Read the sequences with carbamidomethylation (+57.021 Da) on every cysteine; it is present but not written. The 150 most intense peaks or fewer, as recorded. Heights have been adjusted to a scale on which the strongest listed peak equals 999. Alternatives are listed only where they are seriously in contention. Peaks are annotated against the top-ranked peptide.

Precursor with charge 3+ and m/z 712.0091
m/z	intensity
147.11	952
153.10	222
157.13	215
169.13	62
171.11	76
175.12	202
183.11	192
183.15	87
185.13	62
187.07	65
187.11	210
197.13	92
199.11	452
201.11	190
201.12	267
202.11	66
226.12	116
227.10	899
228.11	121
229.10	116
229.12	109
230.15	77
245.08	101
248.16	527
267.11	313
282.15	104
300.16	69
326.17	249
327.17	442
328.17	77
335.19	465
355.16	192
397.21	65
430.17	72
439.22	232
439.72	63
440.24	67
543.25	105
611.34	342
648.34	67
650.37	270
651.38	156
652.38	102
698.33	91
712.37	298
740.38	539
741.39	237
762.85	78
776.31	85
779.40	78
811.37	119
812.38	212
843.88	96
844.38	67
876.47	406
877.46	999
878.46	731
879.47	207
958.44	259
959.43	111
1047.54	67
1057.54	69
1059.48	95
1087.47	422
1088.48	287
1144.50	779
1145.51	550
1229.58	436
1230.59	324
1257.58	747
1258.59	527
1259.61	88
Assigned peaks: y1 at 147.11; y2 at 248.16; y3 at 335.19; y5 at 611.34; y6 at 740.38; y7 at 877.46; y7^2 at 439.22; y9 at 1047.54; b4 at 355.16; b9 at 811.37; b10 at 958.44; b11 at 1087.47; b12 at 1144.50; b13 at 1257.58; b16^2 at 843.88; y2-H2O at 230.15; a4 at 327.17; a11 at 1059.48; a13 at 1229.58; GI internal at 171.11; LS-H2O internal at 183.11; EG internal at 187.07; LS internal at 201.12; HE internal at 267.11; EGI-H2O internal at 282.15; EGI internal at 300.16; HEY internal at 430.17; IHEY internal at 543.25; a4 13C at 328.17; y7^2 13C at 439.72; y6 13C at 741.39; b16^2 13C at 844.38; y7 13C at 878.46; b11 13C at 1088.48; b12 13C at 1145.51; a13 13C at 1230.59
Best candidate: [Gln->pyro-Glu]-QSGVGREGGFEGIHEYLSTK, 99%
Protein match: NAD-dependent succinate-semialdehyde dehydrogenase (NMQ05_14295, A0ACD4B3R4); Position in protein: 462-481; Order not fixed by the main ion series: Q1-V4, G5-G9

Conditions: Organism of origin: Microbacterium sp. Sample details: strain: HG3. Proteins were cut into peptides with trypsin. Run on Q Exactive HF.